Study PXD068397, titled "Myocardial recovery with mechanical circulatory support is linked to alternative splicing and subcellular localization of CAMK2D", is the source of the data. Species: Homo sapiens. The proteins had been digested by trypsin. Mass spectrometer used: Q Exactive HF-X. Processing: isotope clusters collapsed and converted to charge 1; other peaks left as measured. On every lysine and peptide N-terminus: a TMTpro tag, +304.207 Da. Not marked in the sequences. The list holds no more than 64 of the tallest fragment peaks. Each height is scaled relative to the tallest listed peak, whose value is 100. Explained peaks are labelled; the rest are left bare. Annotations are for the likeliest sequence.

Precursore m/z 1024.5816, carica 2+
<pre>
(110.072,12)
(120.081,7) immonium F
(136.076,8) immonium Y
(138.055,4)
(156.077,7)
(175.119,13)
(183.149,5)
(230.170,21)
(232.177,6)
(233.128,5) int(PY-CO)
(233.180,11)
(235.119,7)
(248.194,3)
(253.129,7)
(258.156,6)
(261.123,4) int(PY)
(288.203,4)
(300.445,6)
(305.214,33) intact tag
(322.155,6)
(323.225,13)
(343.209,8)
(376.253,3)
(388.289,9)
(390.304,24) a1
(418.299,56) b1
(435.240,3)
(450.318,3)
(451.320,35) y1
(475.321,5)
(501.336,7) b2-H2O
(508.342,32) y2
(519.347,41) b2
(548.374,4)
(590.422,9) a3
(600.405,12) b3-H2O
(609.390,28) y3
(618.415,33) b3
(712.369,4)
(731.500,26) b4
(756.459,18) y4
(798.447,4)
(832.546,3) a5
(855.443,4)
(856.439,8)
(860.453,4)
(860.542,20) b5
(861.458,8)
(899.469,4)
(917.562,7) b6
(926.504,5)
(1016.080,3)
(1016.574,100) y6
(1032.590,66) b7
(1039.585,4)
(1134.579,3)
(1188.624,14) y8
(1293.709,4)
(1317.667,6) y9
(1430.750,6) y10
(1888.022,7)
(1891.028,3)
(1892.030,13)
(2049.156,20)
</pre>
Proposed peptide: LTVLEGDPYFTGK (high, 99%)
PTMs: only the fixed ones | Matched intensity: 69% | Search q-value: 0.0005 | Protein: Titin (TTN, Q8WZ42) | Location: 12938-12950 | Species: Homo sapiens | Observed mass: 2047.149 Da